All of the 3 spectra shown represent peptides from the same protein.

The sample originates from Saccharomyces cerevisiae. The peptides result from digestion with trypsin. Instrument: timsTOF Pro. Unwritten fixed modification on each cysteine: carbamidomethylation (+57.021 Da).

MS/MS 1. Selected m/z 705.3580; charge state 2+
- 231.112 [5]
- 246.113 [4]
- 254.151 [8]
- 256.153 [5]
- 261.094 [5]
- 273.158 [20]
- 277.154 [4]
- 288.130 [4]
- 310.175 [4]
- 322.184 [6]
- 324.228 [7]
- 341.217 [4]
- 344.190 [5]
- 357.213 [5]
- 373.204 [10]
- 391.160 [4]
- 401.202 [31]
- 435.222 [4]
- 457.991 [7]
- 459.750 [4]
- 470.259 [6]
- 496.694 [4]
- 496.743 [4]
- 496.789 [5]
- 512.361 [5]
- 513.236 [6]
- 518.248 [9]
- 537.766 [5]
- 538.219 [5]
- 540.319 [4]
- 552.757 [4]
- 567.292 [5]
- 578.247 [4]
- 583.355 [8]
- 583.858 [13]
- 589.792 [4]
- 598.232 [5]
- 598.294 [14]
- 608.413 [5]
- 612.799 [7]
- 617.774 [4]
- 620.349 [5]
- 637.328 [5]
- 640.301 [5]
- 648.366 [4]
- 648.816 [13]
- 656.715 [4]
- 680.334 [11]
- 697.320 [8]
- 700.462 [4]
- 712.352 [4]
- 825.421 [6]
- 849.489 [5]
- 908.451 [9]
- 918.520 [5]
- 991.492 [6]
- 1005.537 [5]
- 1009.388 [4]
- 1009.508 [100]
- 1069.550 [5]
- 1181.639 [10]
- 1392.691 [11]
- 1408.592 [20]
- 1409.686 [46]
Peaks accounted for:
322.184,y2 +FR
598.294,y4 +EF
712.352,y5 +N
825.421,y6 +L
1009.508,y8 +PS
648.816,y11++ +TGE
401.202,b4
991.492,y8-H2O
496.743,y8-NH3++
640.301,y11-NH3++
254.151,b3-H2O
373.204,a4
391.160,internal NEF
Candidates:
  LTGEPSLNEFFR (near certain)

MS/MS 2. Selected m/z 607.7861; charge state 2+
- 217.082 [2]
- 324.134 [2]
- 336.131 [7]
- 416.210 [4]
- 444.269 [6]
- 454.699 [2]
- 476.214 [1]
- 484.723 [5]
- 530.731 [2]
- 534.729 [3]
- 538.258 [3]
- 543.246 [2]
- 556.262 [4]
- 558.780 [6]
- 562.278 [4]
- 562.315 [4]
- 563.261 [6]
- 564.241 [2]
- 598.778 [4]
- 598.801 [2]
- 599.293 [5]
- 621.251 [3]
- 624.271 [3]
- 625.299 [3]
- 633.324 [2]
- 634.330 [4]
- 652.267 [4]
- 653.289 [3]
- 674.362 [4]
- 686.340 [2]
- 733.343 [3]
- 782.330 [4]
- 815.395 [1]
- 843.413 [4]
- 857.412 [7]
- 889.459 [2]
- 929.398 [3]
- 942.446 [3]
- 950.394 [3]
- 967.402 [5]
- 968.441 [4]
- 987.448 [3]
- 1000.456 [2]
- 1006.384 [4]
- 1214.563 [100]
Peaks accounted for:
562.278,y5
633.324,y6 +A
857.412,y8 +SH
653.289,b6
782.330,b7 +E
967.402,b9 +AN
534.729,b10++ +T
416.210,y4-NH3
968.441,y9-H2O
484.723,y9-H2O++
564.241,b5-H2O
950.394,b9-NH3
598.778,precursor-H2O++
1214.563,precursor
Candidates:
  DIESHAEANTK (near certain)

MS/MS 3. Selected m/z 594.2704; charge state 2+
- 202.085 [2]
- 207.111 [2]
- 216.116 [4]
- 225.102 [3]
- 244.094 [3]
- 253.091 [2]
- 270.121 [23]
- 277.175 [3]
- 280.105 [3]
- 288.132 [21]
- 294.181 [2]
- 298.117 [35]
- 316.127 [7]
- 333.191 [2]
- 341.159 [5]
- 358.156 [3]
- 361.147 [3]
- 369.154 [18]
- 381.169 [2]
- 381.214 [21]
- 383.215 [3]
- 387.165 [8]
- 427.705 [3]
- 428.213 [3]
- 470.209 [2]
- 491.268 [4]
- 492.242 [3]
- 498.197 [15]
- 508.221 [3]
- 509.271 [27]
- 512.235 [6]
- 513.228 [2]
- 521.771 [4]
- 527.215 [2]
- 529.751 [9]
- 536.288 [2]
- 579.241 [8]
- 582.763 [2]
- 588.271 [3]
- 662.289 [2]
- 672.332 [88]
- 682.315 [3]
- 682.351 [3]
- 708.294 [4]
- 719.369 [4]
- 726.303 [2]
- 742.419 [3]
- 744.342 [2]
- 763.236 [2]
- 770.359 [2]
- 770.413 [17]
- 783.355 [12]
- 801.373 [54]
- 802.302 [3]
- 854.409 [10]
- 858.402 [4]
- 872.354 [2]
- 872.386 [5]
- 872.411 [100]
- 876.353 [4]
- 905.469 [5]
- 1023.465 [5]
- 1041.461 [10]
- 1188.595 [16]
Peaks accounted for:
294.181,y2 +FK
381.214,y3 +S
509.271,y4 +Q
672.332,y5 +Y
801.373,y6 +E
872.411,y7 +A
529.751,y8++ +W
316.127,b2 +EW
387.165,b3 +A
492.242,y4-NH3
783.355,y6-H2O
854.409,y7-H2O
427.705,y7-H2O++
1041.461,y8-NH3
298.117,b2-H2O
369.154,b3-H2O
498.197,b4-H2O
876.353,b7-H2O
288.132,a2
Candidates:
  EWAEYQSFK (near certain)

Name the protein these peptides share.
Chromatin-remodeling ATPase INO80 (INO80, P53115).

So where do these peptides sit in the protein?
EWAEYQSFK (120-128), DIESHAEANTK (905-915), LTGEPSLNEFFR (1131-1142).

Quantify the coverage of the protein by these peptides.
Coverage = 32/1489 residues = 2%.